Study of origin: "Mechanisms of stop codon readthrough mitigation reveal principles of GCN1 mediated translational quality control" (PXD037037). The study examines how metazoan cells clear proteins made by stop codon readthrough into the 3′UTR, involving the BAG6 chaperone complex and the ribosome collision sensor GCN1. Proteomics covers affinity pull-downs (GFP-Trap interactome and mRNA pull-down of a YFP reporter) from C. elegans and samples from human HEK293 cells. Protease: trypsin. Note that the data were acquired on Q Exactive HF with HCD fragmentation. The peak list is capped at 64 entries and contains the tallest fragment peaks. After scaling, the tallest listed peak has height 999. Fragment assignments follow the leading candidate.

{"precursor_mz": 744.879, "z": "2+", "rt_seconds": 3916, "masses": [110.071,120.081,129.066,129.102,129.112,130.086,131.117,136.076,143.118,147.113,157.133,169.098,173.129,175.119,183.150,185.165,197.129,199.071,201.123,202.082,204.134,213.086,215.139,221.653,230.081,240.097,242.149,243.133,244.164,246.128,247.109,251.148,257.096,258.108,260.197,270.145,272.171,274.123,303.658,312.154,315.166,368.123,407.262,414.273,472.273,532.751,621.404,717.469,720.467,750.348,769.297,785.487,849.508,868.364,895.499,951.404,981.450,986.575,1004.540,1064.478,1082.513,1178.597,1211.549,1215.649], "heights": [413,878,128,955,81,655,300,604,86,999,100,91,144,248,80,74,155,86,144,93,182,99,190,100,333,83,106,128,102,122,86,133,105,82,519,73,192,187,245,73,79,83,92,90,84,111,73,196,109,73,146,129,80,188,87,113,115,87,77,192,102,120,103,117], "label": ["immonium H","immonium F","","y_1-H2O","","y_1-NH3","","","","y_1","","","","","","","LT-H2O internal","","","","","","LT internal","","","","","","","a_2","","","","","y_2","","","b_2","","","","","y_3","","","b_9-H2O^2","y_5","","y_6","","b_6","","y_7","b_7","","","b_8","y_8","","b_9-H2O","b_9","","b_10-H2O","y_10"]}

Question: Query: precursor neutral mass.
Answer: Subtract 1.00728 from the m/z and multiply the result by 2: 1487.743 Da.

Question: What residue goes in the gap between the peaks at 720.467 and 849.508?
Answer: The gap amounts to 129.041; the matching residue is glutamate (E) at residue mass 129.043.

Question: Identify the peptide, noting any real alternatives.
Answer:
1) LC(cam)NDHEVLTFIK [very high]

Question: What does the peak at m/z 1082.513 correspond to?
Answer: m/z 1082.513: b_9, the first 9 residues (LCNDHEVLT), charge 1+.

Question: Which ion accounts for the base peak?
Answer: The identity of the m/z 147.113 peak is y_1: the last residue (K), charge 1+.

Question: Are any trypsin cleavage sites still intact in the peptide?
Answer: There are none.